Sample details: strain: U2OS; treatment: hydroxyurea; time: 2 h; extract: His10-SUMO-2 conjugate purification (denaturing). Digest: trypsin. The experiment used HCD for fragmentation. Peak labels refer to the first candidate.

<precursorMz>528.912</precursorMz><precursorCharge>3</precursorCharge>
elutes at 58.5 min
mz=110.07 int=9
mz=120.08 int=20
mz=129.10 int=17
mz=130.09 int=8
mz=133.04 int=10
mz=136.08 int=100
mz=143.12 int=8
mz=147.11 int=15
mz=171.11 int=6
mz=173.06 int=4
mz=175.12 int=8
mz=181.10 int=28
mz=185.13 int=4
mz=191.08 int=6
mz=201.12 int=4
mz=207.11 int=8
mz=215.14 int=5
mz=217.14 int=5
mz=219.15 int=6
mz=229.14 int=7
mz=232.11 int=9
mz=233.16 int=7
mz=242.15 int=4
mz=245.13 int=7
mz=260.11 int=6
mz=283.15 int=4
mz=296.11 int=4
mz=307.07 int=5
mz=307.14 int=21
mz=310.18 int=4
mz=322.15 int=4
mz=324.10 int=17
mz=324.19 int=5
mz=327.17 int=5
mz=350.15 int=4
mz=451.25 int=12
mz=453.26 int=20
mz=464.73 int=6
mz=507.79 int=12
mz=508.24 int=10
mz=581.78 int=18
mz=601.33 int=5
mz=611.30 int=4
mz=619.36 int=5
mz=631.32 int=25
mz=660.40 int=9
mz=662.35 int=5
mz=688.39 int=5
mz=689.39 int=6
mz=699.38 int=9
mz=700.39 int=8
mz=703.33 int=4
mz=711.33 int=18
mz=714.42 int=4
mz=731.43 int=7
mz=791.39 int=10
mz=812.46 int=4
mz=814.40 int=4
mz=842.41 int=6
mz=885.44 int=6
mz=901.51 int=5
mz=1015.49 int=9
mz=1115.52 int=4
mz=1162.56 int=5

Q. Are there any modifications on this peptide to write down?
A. Yes, this peptide carries carbamidomethylation on C2 and carbamidomethylation on C11.

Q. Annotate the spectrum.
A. 110.07: immonium H; 120.08: immonium F; 129.10: y1-H2O; 130.09: y1-NH3; 133.04: immonium C(cam); 136.08: immonium Y; 147.11: y1; 232.11: int. C[Carbamidomethyl]V-CO; 260.11: int. C[Carbamidomethyl]V; 296.11: a2; 307.14: y2; 324.10: b2; 464.73: y7^2; 508.24: y8^2; 581.78: y9^2; 631.32: y10^2; 662.35: y5; 711.33: y11^2; 791.39: y6; 1015.49: y8; 1162.56: y9

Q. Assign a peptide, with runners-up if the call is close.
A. YC[Carbamidomethyl]VFSHEELIC[Carbamidomethyl]K
Confidence in the match: almost certain
Other contenders: none close